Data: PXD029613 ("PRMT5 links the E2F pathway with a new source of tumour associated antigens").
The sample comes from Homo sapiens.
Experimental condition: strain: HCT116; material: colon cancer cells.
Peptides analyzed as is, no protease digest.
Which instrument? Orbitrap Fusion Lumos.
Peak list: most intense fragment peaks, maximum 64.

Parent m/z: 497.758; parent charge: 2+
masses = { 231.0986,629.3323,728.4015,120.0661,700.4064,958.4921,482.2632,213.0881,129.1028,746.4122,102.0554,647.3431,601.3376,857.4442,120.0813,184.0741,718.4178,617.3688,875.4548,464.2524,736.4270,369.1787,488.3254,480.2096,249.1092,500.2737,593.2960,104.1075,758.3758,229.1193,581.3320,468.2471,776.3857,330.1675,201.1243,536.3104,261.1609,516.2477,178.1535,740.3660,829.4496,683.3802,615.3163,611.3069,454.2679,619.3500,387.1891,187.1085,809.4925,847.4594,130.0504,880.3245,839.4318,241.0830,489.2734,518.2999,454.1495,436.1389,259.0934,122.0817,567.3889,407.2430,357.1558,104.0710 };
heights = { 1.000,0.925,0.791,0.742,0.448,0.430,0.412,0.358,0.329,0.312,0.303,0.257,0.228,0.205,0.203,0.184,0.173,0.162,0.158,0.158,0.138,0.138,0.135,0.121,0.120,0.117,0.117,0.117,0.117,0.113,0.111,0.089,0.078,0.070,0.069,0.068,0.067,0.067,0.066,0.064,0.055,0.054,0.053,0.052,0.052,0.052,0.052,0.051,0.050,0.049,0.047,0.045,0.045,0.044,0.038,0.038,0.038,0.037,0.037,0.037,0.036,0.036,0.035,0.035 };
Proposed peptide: EEKLFVET
Estimated confidence: 99%
Mods: none
Matched intensity: 62%
Cleavages seen: 6 of 7
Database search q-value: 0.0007
From protein: Small ribosomal subunit protein mS23 (MRPS23, Q9Y3D9)
Precursor neutral mass: 993.501 Da
Annotated peaks: y1 = 120.0661, y2 = 249.1092, y6 = 736.4270, b2 = 259.0934, b3 = 387.1891, b4 = 500.2737, b5 = 647.3431, b6 = 746.4122, b7 = 875.4548, y3-18 = 330.1675, y6-18 = 718.4178, y7-18 = 847.4594, b2-18 = 241.0830, b3-18 = 369.1787, b4-18 = 482.2632, b5-18 = 629.3323, b6-18 = 728.4015, b7-18 = 857.4442, a1 = 102.0554, a2 = 231.0986, a5 = 619.3500, int VE-28 = 201.1243, int VE = 229.1193, int LF = 261.1609, int KLFV = 488.3254, int LFVE = 489.2734, int EKLF = 518.2999, imm(F) = 120.0813